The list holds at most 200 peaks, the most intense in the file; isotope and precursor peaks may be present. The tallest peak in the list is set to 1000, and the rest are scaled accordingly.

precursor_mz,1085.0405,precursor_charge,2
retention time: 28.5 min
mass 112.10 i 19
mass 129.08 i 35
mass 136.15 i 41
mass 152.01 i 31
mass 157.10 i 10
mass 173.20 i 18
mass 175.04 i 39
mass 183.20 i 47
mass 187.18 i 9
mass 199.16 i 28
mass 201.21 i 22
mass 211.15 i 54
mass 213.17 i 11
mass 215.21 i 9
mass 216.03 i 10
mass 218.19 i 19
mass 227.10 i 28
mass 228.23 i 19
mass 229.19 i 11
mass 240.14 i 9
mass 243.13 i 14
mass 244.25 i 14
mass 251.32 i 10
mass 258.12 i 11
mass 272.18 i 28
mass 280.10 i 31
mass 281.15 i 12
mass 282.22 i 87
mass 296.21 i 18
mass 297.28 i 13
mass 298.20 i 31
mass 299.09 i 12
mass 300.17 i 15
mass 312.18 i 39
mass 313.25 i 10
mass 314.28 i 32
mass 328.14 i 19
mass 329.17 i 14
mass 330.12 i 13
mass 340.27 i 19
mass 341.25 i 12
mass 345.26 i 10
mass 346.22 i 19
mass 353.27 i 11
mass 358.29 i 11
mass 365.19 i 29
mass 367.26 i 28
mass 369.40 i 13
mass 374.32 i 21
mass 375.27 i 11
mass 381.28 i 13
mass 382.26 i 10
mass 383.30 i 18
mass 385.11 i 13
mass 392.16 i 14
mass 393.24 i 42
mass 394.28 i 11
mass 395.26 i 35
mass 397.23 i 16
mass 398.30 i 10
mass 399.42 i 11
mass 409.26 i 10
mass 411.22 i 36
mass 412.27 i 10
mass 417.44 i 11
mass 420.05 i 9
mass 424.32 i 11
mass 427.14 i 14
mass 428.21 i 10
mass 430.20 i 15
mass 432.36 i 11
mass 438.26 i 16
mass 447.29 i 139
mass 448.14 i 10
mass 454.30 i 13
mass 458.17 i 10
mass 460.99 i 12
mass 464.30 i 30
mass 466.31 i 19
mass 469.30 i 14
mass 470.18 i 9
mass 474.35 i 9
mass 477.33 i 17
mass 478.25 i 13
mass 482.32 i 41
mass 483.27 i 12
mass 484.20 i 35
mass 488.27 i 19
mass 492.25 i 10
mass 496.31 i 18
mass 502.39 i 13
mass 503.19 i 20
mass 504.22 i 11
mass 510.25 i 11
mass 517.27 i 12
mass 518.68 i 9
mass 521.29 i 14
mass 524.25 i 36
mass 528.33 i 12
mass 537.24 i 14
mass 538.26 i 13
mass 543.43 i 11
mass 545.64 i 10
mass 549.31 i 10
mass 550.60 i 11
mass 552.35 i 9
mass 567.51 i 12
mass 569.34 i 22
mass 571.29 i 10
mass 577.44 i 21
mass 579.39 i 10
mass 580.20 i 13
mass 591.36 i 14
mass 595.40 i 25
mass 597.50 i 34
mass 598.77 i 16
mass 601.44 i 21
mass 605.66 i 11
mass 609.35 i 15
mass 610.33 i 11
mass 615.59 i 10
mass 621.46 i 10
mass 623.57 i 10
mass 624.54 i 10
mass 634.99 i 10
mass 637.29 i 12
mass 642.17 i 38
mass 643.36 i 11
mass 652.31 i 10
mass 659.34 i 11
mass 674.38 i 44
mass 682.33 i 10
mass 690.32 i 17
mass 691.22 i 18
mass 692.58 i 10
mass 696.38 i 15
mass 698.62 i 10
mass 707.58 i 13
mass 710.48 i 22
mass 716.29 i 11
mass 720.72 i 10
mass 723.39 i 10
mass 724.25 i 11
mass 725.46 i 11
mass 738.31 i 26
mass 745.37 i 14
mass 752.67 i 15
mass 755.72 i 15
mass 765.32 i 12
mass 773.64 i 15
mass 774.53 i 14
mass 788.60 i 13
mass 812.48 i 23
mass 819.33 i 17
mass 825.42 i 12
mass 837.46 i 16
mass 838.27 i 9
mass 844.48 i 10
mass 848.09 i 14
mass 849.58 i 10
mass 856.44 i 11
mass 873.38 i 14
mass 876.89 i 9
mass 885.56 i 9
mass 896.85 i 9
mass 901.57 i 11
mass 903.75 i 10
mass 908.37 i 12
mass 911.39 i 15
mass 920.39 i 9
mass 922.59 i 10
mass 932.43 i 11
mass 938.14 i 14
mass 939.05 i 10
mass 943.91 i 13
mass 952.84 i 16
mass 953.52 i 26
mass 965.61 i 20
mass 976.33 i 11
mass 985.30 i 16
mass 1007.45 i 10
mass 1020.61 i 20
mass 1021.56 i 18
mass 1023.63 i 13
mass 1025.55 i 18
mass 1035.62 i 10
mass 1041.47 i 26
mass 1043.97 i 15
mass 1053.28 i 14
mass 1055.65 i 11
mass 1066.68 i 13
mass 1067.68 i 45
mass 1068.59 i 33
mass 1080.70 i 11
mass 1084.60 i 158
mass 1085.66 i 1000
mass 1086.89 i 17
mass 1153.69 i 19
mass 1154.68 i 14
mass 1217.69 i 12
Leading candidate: EAPLAIELDHDKVM[+15.9949]NMQAK
Confidence: 0.98
Alternatives: none close
Modified residues: oxidation on M14
Monoisotopic mass: 2168.0606 Da
Precursor error: +2.7 ppm
Share of listed intensity explained: 12%
Cleavages seen: 13 of 18
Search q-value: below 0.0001
Source protein: Large ribosomal subunit protein bL25 (rplY, P68919)
Position in protein: 35-53
Protein's organism: Escherichia coli
Marked peaks:
173.20: a_2
183.20: b_2-H2O
201.21: b_2
218.19: y_2
280.10: b_3-H2O
298.20: b_3
346.22: y_3
383.30: a_4
393.24: b_4-H2O
394.28: b_4-H2O M+1
411.22: b_4
412.27: b_4 M+1
454.30: a_5
464.30: b_5-H2O
477.33: y_4
482.32: b_5
483.27: b_5 M+1
577.44: b_6-H2O
591.36: y_5
595.40: b_6
738.31: y_6
965.61: y_8
1080.70: y_9
1217.69: y_10

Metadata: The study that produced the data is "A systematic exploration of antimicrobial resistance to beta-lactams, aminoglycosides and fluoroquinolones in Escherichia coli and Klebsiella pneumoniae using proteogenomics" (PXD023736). Origin (species): Escherichia coli. Recorded for this sample: material: cell pellet; medium: Mueller-Hinton II broth; time: overnight culture. enzyme=trypsin. Setup: Orbitrap Fusion Lumos, HCD. Low-resolution MS/MS; allow 0.5 m/z on fragment masses.